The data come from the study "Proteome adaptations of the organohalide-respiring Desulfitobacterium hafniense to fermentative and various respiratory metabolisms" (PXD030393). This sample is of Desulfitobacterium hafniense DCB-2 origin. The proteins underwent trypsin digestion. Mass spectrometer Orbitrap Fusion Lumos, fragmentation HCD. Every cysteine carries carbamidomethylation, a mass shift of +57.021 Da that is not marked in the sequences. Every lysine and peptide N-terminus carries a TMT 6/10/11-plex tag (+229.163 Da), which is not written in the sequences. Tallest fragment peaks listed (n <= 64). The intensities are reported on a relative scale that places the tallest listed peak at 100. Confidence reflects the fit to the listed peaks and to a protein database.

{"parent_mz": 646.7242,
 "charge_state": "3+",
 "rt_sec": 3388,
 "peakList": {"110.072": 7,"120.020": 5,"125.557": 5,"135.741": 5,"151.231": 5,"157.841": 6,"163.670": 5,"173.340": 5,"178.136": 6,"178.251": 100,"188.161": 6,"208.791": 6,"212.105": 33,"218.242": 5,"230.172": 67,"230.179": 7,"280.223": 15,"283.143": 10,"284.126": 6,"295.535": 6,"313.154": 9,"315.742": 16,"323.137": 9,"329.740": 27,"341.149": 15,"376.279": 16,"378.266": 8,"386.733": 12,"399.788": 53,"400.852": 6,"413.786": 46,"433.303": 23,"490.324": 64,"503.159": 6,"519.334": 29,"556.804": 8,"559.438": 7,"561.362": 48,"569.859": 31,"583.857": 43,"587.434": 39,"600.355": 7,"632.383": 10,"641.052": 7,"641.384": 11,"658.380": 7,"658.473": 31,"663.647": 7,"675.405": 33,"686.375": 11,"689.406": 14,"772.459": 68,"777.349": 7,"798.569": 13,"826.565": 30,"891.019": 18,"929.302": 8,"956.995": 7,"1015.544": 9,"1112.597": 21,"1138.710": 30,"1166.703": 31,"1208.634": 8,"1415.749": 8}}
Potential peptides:
* KAPAPGGEPNAGGK	0.99
Chemical formula: C77[13C]12H147N20[15N]3O24 | Error: +10.6 ppm | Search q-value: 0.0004 | Source protein: Extracellular ligand-binding receptor (Dhaf_4926, B8G0I4) | Precursor neutral mass: 1937.151 Da | Residues whose order the peaks leave open: none
Assignments: 212.105 (PN internal); 230.172 (intact tag); 283.143 (PNA internal); 284.126 (GEP internal); 323.137 (EPN-H2O internal); 329.740 (b2++); 341.149 (EPN internal); 376.279 (y1); 378.266 (b3++); 386.733 (y6++); 413.786 (b4++); 433.303 (y2); 490.324 (y3); 519.334 (b7++); 556.804 (y10++); 559.438 (a1); 561.362 (y4); 583.857 (b8++); 587.434 (b1); 632.383 (b9++); 641.052 (precursor-NH3+++); 641.384 (precursor-NH3+++ 13C); 658.380 (y5-NH3); 658.473 (b2); 675.405 (y5); 689.406 (b10++); 772.459 (y6); 798.569 (a4); 826.565 (b4); 1015.544 (y9); 1112.597 (y10); 1138.710 (a8); 1166.703 (b8)